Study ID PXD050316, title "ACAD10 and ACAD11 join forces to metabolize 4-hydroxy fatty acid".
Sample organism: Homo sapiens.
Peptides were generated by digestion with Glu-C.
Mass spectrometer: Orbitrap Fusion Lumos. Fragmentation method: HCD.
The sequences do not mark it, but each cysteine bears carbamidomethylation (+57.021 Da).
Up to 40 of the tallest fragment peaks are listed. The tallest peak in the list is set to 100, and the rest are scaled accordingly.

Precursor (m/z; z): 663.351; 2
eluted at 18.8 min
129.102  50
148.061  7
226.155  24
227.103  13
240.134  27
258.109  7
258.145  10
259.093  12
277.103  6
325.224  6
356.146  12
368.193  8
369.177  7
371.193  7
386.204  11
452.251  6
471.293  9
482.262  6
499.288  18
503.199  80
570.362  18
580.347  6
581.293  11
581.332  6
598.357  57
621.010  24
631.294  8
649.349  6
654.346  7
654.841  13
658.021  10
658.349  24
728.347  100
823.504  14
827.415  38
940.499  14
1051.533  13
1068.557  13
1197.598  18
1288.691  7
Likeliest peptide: KEQIVPKPEEE
Confidence in the match: 0.99
Molecular formula: C58H96N14O21 | Theoretical neutral mass: 1324.6874 Da | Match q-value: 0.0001 | From protein: Large ribosomal subunit protein uL22 (RPL17, P18621) | Organism: Homo sapiens | Neutral mass: 1324.687 Da | Residues whose order the peaks leave open: P8-E9
Fragment annotation:
  148.061 y1
  277.103 y2
  503.199 y4
  631.294 y5
  728.347 y6
  827.415 y7
  940.499 y8
  1068.557 y9
  1197.598 y10
  258.145 b2
  386.204 b3
  499.288 b4
  598.357 b5
  823.504 b7
  259.093 y2-H2O
  1051.533 y9-NH3
  240.134 b2-H2O
  368.193 b3-H2O
  369.177 b3-NH3
  482.262 b4-NH3
  580.347 b5-H2O
  581.332 b5-NH3
  471.293 a4
  570.362 a5
  654.346 p-H2O²⁺
  654.841 p-NH3²⁺
  226.155 int PK
  227.103 int PE
  258.109 int EQ
  325.224 int VPK
  356.146 int PEE
  371.193 int EQI
  452.251 int PKPE
  581.293 int PKPEE